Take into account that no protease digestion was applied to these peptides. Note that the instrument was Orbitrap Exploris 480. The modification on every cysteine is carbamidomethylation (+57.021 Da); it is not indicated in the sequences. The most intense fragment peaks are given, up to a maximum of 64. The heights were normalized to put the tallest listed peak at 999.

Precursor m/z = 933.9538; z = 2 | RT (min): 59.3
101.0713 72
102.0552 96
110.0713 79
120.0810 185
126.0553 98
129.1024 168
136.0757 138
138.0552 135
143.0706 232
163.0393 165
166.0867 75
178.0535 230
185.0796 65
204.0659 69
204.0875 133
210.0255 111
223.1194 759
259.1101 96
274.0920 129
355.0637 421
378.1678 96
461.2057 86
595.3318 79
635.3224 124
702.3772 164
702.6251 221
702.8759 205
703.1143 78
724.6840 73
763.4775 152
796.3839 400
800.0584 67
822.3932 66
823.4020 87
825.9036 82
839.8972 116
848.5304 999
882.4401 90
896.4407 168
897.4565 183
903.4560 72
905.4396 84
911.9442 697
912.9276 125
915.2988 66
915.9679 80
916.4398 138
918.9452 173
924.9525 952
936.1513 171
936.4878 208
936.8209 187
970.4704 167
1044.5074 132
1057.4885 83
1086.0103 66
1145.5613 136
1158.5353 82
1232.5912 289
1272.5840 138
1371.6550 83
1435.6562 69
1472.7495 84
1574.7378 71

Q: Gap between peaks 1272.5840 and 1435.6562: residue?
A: Gap of 163.0722 observed, consistent with residue mass 163.0633 for tyrosine (Y).

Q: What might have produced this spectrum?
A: (+42.01)-SFTTRSTFSTNYRSLG
Probability correct: 99%

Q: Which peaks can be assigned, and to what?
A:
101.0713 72 unknown
102.0552 96 a1
110.0713 79 unknown
120.0810 185 Imm-F
126.0553 98 unknown
129.1024 168 unknown
136.0757 138 Imm-Y
138.0552 135 unknown
143.0706 232 unknown
163.0393 165 unknown
166.0867 75 unknown
178.0535 230 unknown
185.0796 65 unknown
204.0659 69 unknown
204.0875 133 unknown
210.0255 111 unknown
223.1194 759 unknown
259.1101 96 b2-H2O
274.0920 129 unknown
355.0637 421 unknown
378.1678 96 b3
461.2057 86 b4-H2O
595.3318 79 unknown
635.3224 124 b5
702.3772 164 unknown
702.6251 221 unknown
702.8759 205 unknown
703.1143 78 unknown
724.6840 73 unknown
763.4775 152 unknown
796.3839 400 b13 2+
800.0584 67 unknown
822.3932 66 unknown
823.4020 87 b7
825.9036 82 unknown
839.8972 116 b14 2+
848.5304 999 unknown
882.4401 90 unknown
896.4407 168 b15 2+
897.4565 183 y8
903.4560 72 unknown
905.4396 84 unknown
911.9442 697 unknown
912.9276 125 unknown
915.2988 66 unknown
915.9679 80 unknown
916.4398 138 unknown
918.9452 173 unknown
924.9525 952 parent-H2O 2+
936.1513 171 unknown
936.4878 208 unknown
936.8209 187 unknown
970.4704 167 b8
1044.5074 132 y9
1057.4885 83 b9
1086.0103 66 unknown
1145.5613 136 y10
1158.5353 82 b10
1232.5912 289 y11
1272.5840 138 b11
1371.6550 83 y12-NH3
1435.6562 69 b12
1472.7495 84 unknown
1574.7378 71 b13-NH3

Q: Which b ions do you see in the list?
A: b3, b5, b7, b8, b9, b10, b11, b12, b13, b14 and b15.

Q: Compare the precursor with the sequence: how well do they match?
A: The m/z calculates to 933.9527, so the error is +1.2 ppm.

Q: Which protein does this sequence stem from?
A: Keratin, type I cytoskeletal 18 (KRT18, P05783), residues 2 to 17.